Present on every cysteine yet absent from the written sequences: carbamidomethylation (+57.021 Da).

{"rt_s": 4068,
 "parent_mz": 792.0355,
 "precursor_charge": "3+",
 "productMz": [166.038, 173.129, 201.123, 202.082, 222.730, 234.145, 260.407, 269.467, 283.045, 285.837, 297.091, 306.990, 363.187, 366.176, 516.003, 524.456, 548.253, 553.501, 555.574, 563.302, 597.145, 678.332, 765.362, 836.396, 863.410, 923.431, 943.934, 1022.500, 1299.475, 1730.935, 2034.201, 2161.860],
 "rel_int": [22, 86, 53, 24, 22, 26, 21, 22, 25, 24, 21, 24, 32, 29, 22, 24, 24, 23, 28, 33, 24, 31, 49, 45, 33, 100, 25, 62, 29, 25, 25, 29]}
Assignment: TVETTQQSSNFEVSASDSIESK
ID confidence: 85%
Competing matches: nothing close
Modifications: none
Formula: C97H156N26O43
Matched intensity: 51%
Precursor neutral mass: 2373.085 Da
What each peak is: 923.431 (y9), 173.129 (a2), 1022.500 (y10), 201.123 (b2), 765.362 (y7), 836.396 (y8), 563.302 (y5), 363.187 (y3), 678.332 (y6), 234.145 (y2), 202.082 (internal-SN)

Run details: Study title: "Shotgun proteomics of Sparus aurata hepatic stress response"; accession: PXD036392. Organism: Sparus aurata. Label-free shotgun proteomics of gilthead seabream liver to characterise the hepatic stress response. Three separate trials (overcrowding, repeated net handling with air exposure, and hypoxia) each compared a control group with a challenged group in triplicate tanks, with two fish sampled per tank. Experimental condition: material: liver; trial: overcrowding; time: 54 days. The digesting enzyme was trypsin. Mass spectrometer: Q Exactive.